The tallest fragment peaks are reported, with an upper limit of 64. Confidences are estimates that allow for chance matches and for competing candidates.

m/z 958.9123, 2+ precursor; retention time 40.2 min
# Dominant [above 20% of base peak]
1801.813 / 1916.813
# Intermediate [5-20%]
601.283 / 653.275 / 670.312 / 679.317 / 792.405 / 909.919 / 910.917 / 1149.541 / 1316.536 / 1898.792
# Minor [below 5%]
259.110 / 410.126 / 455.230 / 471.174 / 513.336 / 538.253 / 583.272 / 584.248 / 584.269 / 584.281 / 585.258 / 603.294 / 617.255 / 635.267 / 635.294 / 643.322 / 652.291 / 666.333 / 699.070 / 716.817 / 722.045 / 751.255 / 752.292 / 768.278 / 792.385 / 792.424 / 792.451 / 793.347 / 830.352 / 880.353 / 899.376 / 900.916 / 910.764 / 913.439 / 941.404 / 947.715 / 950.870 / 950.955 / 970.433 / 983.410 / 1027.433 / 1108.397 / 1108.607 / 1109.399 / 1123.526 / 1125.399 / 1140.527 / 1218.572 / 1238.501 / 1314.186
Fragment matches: 679.317 (y6); 792.405 (y7); 1149.541 (y10); 1316.536 (y11); 830.352 (y14++); 601.283 (b5); 768.278 (b6); 1125.399 (b9); 1238.501 (b10); 1218.572 (y11-H3PO4); 666.333 (y12-H3PO4++); 471.174 (b4-NH3); 583.272 (b5-H2O); 584.248 (b5-NH3); 670.312 (b6-H3PO4); 751.255 (b6-NH3); 1027.433 (b9-H3PO4); 1108.397 (b9-NH3); 1140.527 (b10-H3PO4); 909.919 (parent-H3PO4++); 1916.813 (parent)
Putative peptide: QETELS[Phospho]PEMISSGSWR
Assignment confidence: 0.90
Other possibilities: none found
Error: +4.0 ppm
Share of listed intensity explained: 58%
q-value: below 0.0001
Taxon: Homo sapiens
Precursor neutral mass: 1915.810 Da

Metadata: This sample is of Homo sapiens origin. The sample: strain: HEK293T; material: cell lysate; extract: TiO2 phosphopeptide enrichment. Digestion of the proteins employed trypsin.